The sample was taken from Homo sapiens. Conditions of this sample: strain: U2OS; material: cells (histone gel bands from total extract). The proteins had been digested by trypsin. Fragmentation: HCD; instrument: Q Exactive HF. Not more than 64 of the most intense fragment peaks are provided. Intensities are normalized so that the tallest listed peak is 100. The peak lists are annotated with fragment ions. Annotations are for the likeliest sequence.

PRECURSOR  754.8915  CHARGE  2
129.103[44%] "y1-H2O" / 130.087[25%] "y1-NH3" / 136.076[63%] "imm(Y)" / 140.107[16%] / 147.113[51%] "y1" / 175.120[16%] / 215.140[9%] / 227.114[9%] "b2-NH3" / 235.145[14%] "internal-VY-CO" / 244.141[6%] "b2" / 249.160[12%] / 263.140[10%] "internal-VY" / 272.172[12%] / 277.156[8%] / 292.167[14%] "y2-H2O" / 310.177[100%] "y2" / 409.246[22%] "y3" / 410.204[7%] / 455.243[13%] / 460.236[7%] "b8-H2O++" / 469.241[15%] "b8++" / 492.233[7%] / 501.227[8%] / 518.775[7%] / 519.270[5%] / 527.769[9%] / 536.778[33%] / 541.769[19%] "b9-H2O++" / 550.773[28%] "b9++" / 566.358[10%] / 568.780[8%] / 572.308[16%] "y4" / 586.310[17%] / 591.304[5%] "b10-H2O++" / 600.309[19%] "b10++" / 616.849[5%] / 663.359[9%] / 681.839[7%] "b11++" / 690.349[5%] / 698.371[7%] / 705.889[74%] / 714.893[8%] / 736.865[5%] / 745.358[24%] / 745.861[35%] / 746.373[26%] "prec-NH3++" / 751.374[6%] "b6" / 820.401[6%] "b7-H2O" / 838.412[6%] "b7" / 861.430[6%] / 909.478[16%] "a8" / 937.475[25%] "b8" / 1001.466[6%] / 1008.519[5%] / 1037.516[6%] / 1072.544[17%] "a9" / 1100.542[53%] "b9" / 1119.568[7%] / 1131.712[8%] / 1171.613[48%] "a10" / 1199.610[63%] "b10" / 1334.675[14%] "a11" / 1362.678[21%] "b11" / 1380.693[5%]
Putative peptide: SRKESYSVYVYK (99%)
Calculated mass: 1507.7671 Da
Mass error: +0.9 ppm
Bond coverage: 7 of 11
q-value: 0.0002
Stretches of unproven order: S1-R2, K3-Y6